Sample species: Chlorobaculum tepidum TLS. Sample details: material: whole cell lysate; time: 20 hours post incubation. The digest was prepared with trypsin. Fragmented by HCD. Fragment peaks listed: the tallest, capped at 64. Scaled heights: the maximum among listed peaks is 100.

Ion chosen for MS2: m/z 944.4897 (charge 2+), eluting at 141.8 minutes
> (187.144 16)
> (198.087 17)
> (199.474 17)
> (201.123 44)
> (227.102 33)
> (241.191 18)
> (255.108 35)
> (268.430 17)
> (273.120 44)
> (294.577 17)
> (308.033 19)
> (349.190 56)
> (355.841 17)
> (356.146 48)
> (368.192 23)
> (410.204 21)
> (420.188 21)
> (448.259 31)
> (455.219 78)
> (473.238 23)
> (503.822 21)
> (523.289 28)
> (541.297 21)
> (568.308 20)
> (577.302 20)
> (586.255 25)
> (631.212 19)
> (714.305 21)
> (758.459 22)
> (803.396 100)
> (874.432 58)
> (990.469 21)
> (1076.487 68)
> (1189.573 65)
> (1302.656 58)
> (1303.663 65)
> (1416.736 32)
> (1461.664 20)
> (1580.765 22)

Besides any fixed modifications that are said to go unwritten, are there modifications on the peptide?
No, none to report.

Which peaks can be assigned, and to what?
- 349.190: y3
- 448.259: y4
- 577.302: y5
- 803.396: y7
- 874.432: y8
- 1076.487: y10
- 1189.573: y11
- 1302.656: y12
- 201.123: b2
- 473.238: b5
- 455.219: b5-H2O
- 568.308: b6-H2O
- 227.102: PE internal
- 255.108: GNT-H2O internal
- 273.120: GNT internal
- 356.146: PEE internal
- 586.255: PEEVM internal
- 1303.663: y12 isotope

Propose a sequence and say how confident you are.
SLGNTILLSDAPEEVMAK
Probability: 99%